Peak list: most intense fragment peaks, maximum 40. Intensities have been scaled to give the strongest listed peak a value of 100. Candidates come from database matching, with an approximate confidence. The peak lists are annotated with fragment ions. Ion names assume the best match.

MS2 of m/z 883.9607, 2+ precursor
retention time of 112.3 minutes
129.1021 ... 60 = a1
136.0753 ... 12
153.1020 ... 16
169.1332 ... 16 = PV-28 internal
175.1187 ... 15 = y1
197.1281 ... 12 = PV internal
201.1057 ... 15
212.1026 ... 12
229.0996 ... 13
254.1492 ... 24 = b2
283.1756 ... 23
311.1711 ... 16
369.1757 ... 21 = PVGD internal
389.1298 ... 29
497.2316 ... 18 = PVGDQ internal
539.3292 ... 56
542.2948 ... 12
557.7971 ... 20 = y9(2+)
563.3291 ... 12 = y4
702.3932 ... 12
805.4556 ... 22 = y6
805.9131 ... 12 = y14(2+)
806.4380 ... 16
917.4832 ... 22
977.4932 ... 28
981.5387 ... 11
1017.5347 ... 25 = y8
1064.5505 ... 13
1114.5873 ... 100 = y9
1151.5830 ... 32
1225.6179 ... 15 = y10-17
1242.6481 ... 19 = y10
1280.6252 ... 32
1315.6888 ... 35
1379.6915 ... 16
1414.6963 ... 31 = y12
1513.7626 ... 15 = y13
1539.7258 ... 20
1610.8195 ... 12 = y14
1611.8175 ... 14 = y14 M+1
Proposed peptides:
* (cam)-VPVGDQPPDIEFQIR (confidence 75%)

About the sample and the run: Biological source: Mus musculus. Sample conditions: genotype: wild type. Digest: trypsin. Measured on Q Exactive Plus (HCD).